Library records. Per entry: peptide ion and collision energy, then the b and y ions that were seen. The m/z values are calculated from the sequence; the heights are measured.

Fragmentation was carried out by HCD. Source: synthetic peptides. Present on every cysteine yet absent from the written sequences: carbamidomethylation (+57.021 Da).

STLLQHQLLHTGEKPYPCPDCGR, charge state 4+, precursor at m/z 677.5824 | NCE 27
{189.09, 33} b(2)+
{302.17, 33} b(3)+
{392.17, 22} y(3)+
{415.26, 22} b(4)+
{431.17, 78} y(7)++
{558.58, 33} y(14)+++
{586.33, 33} b(10)++
{604.25, 89} y(5)+
{616.33, 33} b(16)+++
{636.86, 11} b(11)++
{676.65, 11} y(17)+++
{702.03, 44} b(18)+++
{718.31, 22} y(12)++
{722.34, 78} y(18)+++
{765.02, 33} y(19)+++
{768.83, 67} y(13)++
{793.94, 11} b(14)++
{802.72, 100} y(20)+++
{808.43, 11} b(7)+
{837.36, 22} y(14)++
{840.41, 56} y(21)+++
{861.33, 67} y(7)+
{921.52, 22} b(8)+
{923.99, 33} b(16)++
{1034.60, 22} b(9)+
{1121.45, 22} y(9)+

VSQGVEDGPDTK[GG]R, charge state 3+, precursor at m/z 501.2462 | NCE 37
{175.12, 24} y(1)+
{187.11, 16} b(2)+
{365.70, 34} y(5)++
{372.19, 10} b(4)+
{394.21, 10} y(6)++
{417.26, 13} y(2)+
{518.30, 57} y(3)+
{633.33, 43} y(4)+
{730.38, 52} y(5)+
{787.41, 100} y(6)+
{902.43, 50} y(7)+
{1031.48, 45} y(8)+
{1130.54, 8} y(9)+
{1187.57, 17} y(10)+

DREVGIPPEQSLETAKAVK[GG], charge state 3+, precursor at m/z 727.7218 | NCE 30
{261.16, 20} y(1)+
{360.22, 7} y(2)+
{384.21, 4} b(7)++
{431.26, 5} y(3)+
{432.73, 1} b(8)++
{487.29, 1} y(8)++
{500.25, 1} b(4)+
{557.27, 7} b(5)+
{559.36, 4} y(4)+
{561.28, 1} b(10)++
{604.80, 3} b(11)++
{630.39, 6} y(5)+
{661.34, 2} b(12)++
{670.35, 100} b(6)+
{731.44, 11} y(6)+
{756.41, 36} y(13)++
{767.40, 4} b(7)+
{860.48, 15} y(7)+
{911.47, 6} b(17)++
{961.00, 2} b(18)++
{973.57, 5} y(8)+
{993.50, 11} b(9)+
{1060.60, 7} y(9)+
{1121.56, 3} b(10)+
{1188.66, 1} y(10)+
{1208.59, 3} b(11)+
{1317.70, 1} y(11)+
{1414.75, 2} y(12)+

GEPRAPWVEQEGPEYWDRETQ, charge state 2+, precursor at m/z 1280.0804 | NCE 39
{147.08, 17} y(1)+
{187.07, 4} b(2)+
{248.12, 11} y(2)+
{440.23, 55} b(4)+
{511.26, 13} b(5)+
{533.27, 89} y(4)+
{608.32, 5} b(6)+
{640.31, 7} b(11)++
{648.29, 10} y(5)+
{794.39, 8} b(7)+
{834.37, 11} y(6)+
{893.46, 11} b(8)+
{997.44, 28} y(7)+
{1022.51, 23} b(9)+
{1092.00, 8} b(18)++
{1150.56, 18} b(10)+
{1156.52, 8} b(19)++
{1187.05, 80} y(19)++
{1207.05, 5} b(20)++
{1223.53, 14} y(9)+
{1279.61, 23} b(11)+
{1280.55, 100} y(10)+
{1336.63, 14} b(12)+
{1409.60, 15} y(11)+
{1537.66, 13} y(12)+
{1562.72, 13} b(14)+
{1666.70, 18} y(13)+
{1765.77, 11} y(14)+